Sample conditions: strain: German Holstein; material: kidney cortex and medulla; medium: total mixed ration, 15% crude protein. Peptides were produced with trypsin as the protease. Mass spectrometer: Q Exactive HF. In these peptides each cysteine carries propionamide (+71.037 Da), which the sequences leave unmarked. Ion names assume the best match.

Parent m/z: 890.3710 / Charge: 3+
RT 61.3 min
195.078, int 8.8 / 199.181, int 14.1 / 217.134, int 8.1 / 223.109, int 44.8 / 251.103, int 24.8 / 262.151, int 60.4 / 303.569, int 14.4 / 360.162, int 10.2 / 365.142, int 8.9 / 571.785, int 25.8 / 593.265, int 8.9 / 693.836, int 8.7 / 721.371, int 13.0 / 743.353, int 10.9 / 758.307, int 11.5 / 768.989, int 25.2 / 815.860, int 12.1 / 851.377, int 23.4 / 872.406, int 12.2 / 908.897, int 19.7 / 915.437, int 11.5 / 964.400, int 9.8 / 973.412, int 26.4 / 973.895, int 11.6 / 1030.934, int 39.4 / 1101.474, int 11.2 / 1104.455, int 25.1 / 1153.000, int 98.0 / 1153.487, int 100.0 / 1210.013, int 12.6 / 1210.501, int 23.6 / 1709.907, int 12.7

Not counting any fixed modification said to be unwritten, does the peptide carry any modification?
No.

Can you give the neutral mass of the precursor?
Neutral mass = 3 × (m/z − 1.00728) = 2668.091 Da.

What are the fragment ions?
y2+ +SR = 262.151, y8+ = 915.437, y10++ +AR = 571.785, y12++ +ED = 693.836, y14++ +ED = 815.860, y15++ +A = 851.377, y16++ +D = 908.897, y17++ +E = 973.412, y18++ +D = 1030.934, y19++ +F = 1104.455, y20++ +P = 1153.000, y20+++ = 768.989, y21++ +N = 1210.013, b2+ +SY = 251.103, b3+ +N = 365.142, y17-H2O++ = 964.400, a2+ = 223.109

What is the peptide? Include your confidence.
SYNPFDEDAEDEDARPAPWSDSR (99%)